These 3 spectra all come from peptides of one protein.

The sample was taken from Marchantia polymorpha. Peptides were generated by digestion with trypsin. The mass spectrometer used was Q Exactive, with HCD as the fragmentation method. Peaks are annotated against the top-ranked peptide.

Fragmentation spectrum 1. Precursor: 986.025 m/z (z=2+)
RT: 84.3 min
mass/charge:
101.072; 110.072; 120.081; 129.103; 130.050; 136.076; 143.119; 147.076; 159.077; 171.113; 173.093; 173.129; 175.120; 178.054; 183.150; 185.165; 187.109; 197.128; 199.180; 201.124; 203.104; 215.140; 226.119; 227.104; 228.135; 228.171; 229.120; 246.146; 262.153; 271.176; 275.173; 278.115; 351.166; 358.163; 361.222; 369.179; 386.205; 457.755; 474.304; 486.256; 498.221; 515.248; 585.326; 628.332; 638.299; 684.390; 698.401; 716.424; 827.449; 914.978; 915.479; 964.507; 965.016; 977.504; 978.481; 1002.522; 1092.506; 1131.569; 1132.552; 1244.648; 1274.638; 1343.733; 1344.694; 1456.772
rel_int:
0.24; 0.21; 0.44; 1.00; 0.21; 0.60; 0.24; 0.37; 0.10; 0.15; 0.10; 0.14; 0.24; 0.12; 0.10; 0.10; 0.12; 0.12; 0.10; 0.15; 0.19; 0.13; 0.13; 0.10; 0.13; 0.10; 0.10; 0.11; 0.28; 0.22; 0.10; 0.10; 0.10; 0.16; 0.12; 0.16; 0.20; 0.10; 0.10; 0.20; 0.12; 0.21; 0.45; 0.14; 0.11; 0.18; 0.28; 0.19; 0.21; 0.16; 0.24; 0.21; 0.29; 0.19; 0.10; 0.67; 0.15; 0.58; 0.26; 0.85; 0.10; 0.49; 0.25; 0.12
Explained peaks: 175.120: y1; 262.153: y2; 361.222: y3; 474.304: y4; 716.424: y6; 1002.522: y9; 1131.569: y10; 1244.648: y11; 1343.733: y12; 914.978: y16²⁺; 271.176: b2; 386.205: b3; 515.248: b4; 628.332: b5; 585.326: y5-H2O; 369.179: b3-NH3; 498.221: b4-NH3; 977.504: prec-NH3²⁺; 358.163: int(DEL); 486.256: int(KDEL); 915.479: y16²⁺ iso1
Rank 1: [Carbamyl]-VKDELVLEGNDIELVSR
Probability correct: 0.90

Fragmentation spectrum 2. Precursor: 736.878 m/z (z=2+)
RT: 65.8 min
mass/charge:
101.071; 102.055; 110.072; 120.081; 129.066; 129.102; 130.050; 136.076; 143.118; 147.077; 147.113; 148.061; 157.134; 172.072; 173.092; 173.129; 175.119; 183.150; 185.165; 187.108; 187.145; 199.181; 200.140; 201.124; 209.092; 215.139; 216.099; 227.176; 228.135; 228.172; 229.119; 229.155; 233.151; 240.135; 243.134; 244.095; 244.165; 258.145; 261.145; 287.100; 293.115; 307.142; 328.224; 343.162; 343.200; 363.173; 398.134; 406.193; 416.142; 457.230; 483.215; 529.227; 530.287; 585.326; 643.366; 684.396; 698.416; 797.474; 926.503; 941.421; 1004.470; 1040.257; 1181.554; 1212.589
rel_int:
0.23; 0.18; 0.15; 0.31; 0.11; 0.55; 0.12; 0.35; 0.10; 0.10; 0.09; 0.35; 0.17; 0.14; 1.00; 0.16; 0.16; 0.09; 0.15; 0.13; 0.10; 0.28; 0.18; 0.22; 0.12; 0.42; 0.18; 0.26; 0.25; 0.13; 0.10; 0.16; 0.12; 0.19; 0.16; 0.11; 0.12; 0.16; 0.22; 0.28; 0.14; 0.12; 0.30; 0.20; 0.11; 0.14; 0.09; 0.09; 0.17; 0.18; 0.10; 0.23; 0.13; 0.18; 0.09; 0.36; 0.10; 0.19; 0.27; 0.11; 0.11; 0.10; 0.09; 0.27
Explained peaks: 148.061: y1; 261.145: y2; 228.172: b2; 343.200: b3; 585.326: b5; 684.396: b6; 797.474: b7; 130.050: y1-H2O; 243.134: y2-H2O; 529.227: y5-H2O; 287.100: int(GND); 343.162: int(NDI); 416.142: int(EGND); 457.230: int(DELV); 102.055: immonium E
Rank 1: VKDELVLEGNDIE
Probability correct: 0.99

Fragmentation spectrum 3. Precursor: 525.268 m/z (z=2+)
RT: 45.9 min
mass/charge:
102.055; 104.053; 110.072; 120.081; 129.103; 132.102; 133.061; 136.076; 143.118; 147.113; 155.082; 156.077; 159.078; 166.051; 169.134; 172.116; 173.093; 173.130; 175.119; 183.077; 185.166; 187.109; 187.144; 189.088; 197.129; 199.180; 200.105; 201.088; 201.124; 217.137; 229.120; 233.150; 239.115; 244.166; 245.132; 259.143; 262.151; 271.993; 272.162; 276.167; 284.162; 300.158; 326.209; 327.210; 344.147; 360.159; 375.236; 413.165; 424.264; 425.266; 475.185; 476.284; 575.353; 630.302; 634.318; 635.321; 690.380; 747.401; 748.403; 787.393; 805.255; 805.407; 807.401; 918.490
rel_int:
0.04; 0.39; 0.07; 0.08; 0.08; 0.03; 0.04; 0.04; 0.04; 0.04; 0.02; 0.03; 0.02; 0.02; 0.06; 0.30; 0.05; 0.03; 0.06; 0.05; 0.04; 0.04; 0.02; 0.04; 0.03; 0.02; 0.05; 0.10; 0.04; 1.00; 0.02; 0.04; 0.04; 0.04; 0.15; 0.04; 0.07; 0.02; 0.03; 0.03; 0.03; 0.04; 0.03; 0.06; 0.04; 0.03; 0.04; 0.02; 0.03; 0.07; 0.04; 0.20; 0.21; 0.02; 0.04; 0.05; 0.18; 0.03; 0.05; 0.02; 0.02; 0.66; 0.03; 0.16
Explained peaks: 175.119: y1; 276.167: y2; 375.236: y3; 476.284: y4; 575.353: y5; 690.380: y6; 805.407: y7; 918.490: y8; 245.132: b2; 360.159: b3; 475.185: b4; 259.143: y2-NH3; 787.393: y7-H2O; 217.137: a2; 173.130: int(VT-CO); 201.124: int(VT); 229.120: int(LD); 344.147: int(LDD); 104.053: immonium M
Rank 1: MLDDVTVTR
Probability correct: 0.99

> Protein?
Large ribosomal subunit protein uL6 alpha-beta domain-containing protein (AXG93_1913s1940, A0A176WLA8).

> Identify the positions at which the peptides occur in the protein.
MLDDVTVTR (129-137), VKDELVLEGNDIE (141-153), VKDELVLEGNDIELVSR (141-157).

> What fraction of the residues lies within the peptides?
The sequence coverage is 26 of 192 residues, equal to 14%.